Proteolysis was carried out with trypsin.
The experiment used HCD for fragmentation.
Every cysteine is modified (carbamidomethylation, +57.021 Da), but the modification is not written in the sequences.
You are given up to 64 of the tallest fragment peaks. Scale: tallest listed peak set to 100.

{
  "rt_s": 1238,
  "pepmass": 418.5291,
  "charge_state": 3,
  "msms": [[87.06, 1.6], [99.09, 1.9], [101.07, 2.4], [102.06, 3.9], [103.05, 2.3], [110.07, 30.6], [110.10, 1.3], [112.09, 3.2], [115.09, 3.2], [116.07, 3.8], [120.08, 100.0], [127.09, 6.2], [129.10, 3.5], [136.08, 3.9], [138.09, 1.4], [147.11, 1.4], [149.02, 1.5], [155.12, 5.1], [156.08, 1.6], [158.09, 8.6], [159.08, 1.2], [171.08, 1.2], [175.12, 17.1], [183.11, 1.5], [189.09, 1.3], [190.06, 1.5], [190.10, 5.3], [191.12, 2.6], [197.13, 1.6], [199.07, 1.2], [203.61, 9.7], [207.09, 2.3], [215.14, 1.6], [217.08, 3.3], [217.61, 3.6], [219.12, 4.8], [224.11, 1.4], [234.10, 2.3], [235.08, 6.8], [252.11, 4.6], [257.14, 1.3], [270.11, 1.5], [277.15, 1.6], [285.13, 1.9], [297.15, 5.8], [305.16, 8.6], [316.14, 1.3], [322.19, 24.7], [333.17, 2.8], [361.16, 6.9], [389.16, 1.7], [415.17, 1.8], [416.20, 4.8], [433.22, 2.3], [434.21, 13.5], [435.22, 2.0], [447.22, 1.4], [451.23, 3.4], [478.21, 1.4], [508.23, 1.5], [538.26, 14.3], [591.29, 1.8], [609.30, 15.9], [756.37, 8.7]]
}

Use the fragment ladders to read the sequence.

The precursor at m/z 418.5291, charge 3+, has a neutral mass of 1252.565 Da.

y series from the C-terminal end, starting value H2O + H+ (19.018):
y1 175.12: +156.10 = R
y2 322.19: +147.07 = F
y3 451.23: +129.04 = E
y4 538.26: +87.03 = S
y5 609.30: +71.04 = A
y6 756.37: +147.07 = F
Last y ion to whole peptide (MH+): 497.20 = residues not identified by this step

That gives [497.20]FASEFR; these steps do not settle the rest.

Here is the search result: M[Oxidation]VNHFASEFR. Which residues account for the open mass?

M[Oxidation]VNH accounts for the 497.20 gap (calc. 497.206).
Its calculated mass is 1252.566 Da, and the precursor gives 1252.565.

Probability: 99%
Fragment ions: F immonium 120.08, H immonium 110.07, y2 322.19, y1 175.12, y5 609.30, y4 538.26, b4-CH4SO 434.21, y6 756.37, y2-NH3 305.16, y1-NH3 158.09, b3-CH4SO 297.15, a2 219.12, int(NH) 252.11, E immonium 102.06, y3 451.23, int(SE) 217.08, R-NH3 immonium 112.09, y3-H2O 433.22, int(HF) 285.13, y5-H2O 591.29, N immonium 87.06, b2-CH4SO 183.11, y7 2+ 447.22, int(NH-CO) 224.11, int(HF-CO) 257.14, int(SE-CO) 189.09, int(SE-H2O) 199.07, int(AS) 159.08